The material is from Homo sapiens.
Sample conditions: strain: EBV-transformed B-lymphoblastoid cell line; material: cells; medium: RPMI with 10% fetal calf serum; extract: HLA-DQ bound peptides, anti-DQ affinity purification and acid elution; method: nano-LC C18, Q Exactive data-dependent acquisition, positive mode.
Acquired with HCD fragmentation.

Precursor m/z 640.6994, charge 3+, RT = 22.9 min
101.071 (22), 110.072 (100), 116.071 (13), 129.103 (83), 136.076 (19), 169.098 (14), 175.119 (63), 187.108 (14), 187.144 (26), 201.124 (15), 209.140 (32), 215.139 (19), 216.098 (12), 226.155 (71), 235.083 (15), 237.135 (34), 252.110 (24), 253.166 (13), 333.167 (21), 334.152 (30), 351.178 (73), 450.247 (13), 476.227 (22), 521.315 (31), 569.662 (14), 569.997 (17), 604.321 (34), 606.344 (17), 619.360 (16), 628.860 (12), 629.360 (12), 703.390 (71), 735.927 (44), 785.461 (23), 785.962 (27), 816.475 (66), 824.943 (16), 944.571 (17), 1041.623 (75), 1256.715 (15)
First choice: VNHVTLSQPKIVKWDR 99%
Mods: none | Cleavages seen: 11 of 15 | Protein match: Beta-2-microglobulin (B2M, P61769) | Neutral mass: 1919.076 Da | Stretches of unproven order: V1-N2, T5-L6, S7-Q8, W14-D15
Peak labels: 101.07 is immonium Q, 110.07 is immonium H, 175.12 is y1, 187.14 is int(TL-CO), 201.12 is int(VT), 209.14 is int(HV-CO), 215.14 is int(TL), 216.10 is int(SQ), 226.16 is int(PK), 237.14 is int(HV), 252.11 is int(NH), 333.17 is b3-H2O, 334.15 is b3-NH3, 351.18 is b3, 450.25 is b4, 476.23 is y3, 521.32 is y8^2, 569.66 is y14^3, 570.00 is y14^3 isotope, 604.32 is y4, 628.86 is y10^2, 629.36 is y10^2 isotope, 703.39 is y5, 735.93 is y12^2, 785.46 is y13^2, 785.96 is y13^2 isotope, 816.48 is y6, 944.57 is y7, 1041.62 is y8, 1256.72 is y10